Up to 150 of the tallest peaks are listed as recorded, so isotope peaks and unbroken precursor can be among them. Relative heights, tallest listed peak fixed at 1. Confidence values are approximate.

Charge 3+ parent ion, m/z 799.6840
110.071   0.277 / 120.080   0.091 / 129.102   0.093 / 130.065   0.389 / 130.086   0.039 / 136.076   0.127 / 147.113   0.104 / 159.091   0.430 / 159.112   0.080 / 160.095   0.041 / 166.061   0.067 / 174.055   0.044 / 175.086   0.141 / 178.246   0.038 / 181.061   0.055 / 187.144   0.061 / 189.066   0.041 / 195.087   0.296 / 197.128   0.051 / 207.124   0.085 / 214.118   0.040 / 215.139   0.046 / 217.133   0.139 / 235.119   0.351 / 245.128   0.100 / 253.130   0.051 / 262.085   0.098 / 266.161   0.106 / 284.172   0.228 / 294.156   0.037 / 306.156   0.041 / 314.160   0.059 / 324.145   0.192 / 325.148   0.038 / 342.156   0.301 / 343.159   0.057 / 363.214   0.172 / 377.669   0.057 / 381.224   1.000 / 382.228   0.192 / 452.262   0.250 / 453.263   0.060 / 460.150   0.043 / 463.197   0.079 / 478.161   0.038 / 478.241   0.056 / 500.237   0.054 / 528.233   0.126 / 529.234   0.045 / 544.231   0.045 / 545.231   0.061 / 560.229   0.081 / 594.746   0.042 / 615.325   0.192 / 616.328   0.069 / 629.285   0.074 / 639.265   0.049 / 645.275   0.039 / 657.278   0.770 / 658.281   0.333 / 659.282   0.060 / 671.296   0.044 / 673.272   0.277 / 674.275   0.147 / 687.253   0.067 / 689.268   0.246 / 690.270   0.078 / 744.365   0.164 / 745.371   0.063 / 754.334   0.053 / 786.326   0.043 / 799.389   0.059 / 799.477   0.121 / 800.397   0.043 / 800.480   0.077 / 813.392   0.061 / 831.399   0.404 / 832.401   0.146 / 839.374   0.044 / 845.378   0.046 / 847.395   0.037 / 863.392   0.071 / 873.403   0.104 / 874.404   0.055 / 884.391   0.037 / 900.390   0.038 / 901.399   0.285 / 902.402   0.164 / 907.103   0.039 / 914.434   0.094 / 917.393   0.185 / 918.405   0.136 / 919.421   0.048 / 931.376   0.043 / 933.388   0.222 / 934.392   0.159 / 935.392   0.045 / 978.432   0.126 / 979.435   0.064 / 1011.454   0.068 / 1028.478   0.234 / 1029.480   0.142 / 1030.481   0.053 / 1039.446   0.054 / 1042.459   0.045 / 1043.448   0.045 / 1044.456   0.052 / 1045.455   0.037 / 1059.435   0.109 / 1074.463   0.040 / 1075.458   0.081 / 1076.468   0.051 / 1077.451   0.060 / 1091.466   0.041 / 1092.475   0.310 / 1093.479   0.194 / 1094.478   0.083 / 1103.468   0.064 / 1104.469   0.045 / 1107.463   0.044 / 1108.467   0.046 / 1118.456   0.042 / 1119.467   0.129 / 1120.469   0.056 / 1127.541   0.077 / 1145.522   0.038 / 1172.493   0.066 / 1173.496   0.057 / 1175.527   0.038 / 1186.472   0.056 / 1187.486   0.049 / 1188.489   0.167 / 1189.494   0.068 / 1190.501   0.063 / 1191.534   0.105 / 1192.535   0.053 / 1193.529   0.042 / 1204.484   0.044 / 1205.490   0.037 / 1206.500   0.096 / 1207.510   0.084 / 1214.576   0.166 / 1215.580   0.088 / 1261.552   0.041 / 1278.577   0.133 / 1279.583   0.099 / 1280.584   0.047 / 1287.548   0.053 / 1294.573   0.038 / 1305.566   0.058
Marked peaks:
147.113	y1
284.172	y2
381.224	y3
452.262	y4
615.325	y5
744.365	y6
831.399	y7
978.432	y8
1092.475	y9
1278.577	y11
195.087	b2
342.156	b3
528.233	b4
657.278	b5
754.334	b6
377.669	b6++
901.399	b7
1119.467	b8
1206.500	b9
1305.566	b10
129.102	y1-H2O
130.086	y1-NH3
266.161	y2-H2O
363.214	y3-H2O
813.392	y7-H2O
914.434	y8-CH4SO
1028.478	y9-CH4SO
1074.463	y9-H2O
1075.458	y9-NH3
1127.541	y10-CH4SO
1214.576	y11-CH4SO
1261.552	y11-NH3
324.145	b3-H2O
639.265	b5-H2O
1188.489	b9-H2O
594.746	b9-H2O++
1287.548	b10-H2O
314.160	a3
500.237	a4
629.285	a5
873.403	a7
1091.466	a8
207.124	internal-PH-CO
214.118	internal-VN
217.133	internal-PF-CO
235.119	internal-PH
245.128	internal-PF
262.085	internal-NM[Oxidation]
306.156	internal-APH
463.197	internal-FWE
478.161	internal-NM[Oxidation]SE
110.071	imm(H)
120.080	imm(F)
136.076	imm(Y)
159.091	imm(W)
160.095	imm(W) isotope
325.148	b3-H2O isotope
343.159	b3 isotope
382.228	y3 isotope
453.263	y4 isotope
529.234	b4 isotope
616.328	y5 isotope
658.281	b5 isotope
659.282	b5 2nd isotope
745.371	y6 isotope
832.401	y7 isotope
874.404	a7 isotope
902.402	b7 isotope
979.435	y8 isotope
1029.480	y9-CH4SO isotope
1030.481	y9-CH4SO 2nd isotope
1076.468	y9-NH3 isotope
1093.479	y9 isotope
1094.478	y9 2nd isotope
1120.469	b8 isotope
1189.494	b9-H2O isotope
1190.501	b9-H2O 2nd isotope
1207.510	b9 isotope
1215.580	y11-CH4SO isotope
1279.583	y11 isotope
1280.584	y11 2nd isotope
Rank 1: HGFWEPFW[Dioxidation]SVNM[Oxidation]SEYAPHK (85%)
Elemental formula: C112H145N27O31S
Matched intensity: 69%
Backbone bonds with an ion: 17 of 18
Observed mass: 2396.030 Da

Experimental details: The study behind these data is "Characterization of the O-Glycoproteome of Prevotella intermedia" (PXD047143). Sample: Prevotella intermedia ATCC 25611 = DSM 20706. Recorded for this sample: strain: ATCC 25611. Proteins were cut into peptides with trypsin. Measured on Orbitrap Fusion Lumos.